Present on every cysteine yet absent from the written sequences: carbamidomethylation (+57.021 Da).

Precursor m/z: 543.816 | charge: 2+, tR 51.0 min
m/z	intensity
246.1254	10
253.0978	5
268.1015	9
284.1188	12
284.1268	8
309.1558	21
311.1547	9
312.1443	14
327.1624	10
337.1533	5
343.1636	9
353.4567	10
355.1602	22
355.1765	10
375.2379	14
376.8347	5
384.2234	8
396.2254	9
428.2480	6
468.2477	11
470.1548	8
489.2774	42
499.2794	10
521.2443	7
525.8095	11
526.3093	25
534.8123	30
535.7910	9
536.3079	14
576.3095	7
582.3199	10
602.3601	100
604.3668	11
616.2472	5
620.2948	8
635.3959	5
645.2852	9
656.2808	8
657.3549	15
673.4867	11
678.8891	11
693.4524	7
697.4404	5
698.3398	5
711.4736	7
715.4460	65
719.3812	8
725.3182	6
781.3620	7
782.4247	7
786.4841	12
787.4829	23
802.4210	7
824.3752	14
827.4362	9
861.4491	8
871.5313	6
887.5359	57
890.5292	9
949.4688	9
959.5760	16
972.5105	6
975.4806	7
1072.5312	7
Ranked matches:
1) QATALLNSIR | 0.99
Modifications: none
Cleavages seen: 6 of 9
Protein match: Transcription-repair-coupling factor (mfd, A5FKM8)
Residues: 1025-1034
Precursor neutral mass: 1085.617 Da
Residues whose order the peaks leave open: Q1-A2, S8-R10
Fragment ions: 284.13 -> b3-NH3+ | 355.16 -> b4-NH3+ | 375.24 -> y3+ | 428.25 -> internal-LLNS | 468.25 -> b5-NH3+ | 489.28 -> y4+ | 534.81 -> prec-H2O++ | 602.36 -> y5+ | 697.44 -> y6-H2O+ | 715.45 -> y6+ | 786.48 -> y7+ | 887.54 -> y8+

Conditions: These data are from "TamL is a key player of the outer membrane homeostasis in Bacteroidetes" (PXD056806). The sample was taken from Flavobacterium johnsoniae. Conditions of this sample: medium: CYE medium. Digestion: trypsin. MS/MS acquired on timsTOF Pro.